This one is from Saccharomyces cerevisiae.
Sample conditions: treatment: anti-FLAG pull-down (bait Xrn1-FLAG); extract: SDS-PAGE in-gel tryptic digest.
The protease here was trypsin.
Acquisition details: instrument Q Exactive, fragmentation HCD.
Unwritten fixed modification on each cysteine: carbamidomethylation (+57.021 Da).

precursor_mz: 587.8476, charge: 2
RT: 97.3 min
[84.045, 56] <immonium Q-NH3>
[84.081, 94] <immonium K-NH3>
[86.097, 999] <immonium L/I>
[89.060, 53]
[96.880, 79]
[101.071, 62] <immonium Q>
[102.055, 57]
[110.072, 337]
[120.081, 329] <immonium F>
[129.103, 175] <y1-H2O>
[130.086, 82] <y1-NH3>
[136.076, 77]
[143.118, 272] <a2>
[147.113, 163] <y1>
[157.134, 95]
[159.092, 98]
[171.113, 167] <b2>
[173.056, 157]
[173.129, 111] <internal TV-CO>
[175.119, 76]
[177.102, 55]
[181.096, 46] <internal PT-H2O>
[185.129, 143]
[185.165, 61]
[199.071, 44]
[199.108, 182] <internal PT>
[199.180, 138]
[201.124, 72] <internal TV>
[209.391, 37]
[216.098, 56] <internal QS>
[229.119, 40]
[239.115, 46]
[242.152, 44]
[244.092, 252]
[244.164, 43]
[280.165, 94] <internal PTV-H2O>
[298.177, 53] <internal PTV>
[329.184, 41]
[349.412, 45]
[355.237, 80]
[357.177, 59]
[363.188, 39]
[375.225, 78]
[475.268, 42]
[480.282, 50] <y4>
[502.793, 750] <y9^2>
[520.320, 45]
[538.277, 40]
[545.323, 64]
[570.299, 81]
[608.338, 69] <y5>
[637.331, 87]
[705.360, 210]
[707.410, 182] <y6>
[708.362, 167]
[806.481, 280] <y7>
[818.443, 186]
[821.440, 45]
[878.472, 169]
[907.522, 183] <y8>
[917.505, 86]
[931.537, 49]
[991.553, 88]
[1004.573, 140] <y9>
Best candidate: GLPTVVQSFVK
Estimated confidence: confident, 99%
Monoisotopic mass: 1173.6758 Da
Mass error: +4.2 ppm
Share of listed intensity explained: 56%
Cleavages seen: 7 of 10
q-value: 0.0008
Protein match: Protein MSN5 (MSN5, P52918)
Order taken from the database: G1-L2, S8-V10